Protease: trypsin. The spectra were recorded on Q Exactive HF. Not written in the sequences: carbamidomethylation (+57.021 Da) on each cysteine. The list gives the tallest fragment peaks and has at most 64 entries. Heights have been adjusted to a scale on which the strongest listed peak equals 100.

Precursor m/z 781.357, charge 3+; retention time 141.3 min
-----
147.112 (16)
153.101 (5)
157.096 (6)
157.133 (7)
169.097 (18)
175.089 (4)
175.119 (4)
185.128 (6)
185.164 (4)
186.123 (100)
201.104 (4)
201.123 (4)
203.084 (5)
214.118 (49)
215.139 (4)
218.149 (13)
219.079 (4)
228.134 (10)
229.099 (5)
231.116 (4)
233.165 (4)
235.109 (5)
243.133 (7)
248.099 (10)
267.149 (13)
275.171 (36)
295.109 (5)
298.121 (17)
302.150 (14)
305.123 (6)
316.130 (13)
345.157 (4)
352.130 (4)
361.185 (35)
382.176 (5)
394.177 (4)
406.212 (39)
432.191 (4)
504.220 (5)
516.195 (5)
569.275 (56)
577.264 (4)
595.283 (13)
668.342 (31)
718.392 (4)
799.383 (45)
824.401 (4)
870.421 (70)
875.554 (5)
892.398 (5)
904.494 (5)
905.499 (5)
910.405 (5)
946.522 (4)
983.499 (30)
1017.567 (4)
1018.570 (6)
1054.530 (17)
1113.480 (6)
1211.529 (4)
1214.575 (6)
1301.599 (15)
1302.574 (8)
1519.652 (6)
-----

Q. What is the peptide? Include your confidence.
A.
1) NVFFSPMSMSCALAMVYMGAK | 99%

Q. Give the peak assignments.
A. 147.112 [y1], 157.133 [AL-CO internal], 175.089 [AM-CO internal], 185.128 [AL internal], 186.123 [a2], 201.104 [PM-CO internal], 201.123 [y2-NH3], 203.084 [AM internal], 214.118 [b2], 218.149 [y2], 219.079 [MS internal], 229.099 [PM internal], 231.116 [MV internal], 235.109 [FS internal], 275.171 [y3], 295.109 [YM internal], 298.121 [SPM-H2O internal], 316.130 [SPM internal], 345.157 [CAL internal], 352.130 [YMG internal], 361.185 [b3], 382.176 [FFS internal], 394.177 [MVY internal], 406.212 [y4], 432.191 [SCAL internal], 569.275 [y5], 595.283 [b5], 668.342 [y6], 799.383 [y7], 870.421 [y8], 892.398 [b8-H2O], 910.405 [b8], 983.499 [y9], 1054.530 [y10], 1214.575 [y11], 1301.599 [y12], 1519.652 [y14]

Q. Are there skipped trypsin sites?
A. Missed cleavages: none.

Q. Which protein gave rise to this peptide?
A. Serpin B6 (SERPINB6, P35237), residues 26 to 46.

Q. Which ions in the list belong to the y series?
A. y1, y2, y3, y4, y5, y6, y7, y8, y9, y10, y11, y12 and y14.

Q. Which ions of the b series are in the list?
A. b2, b3, b5 and b8.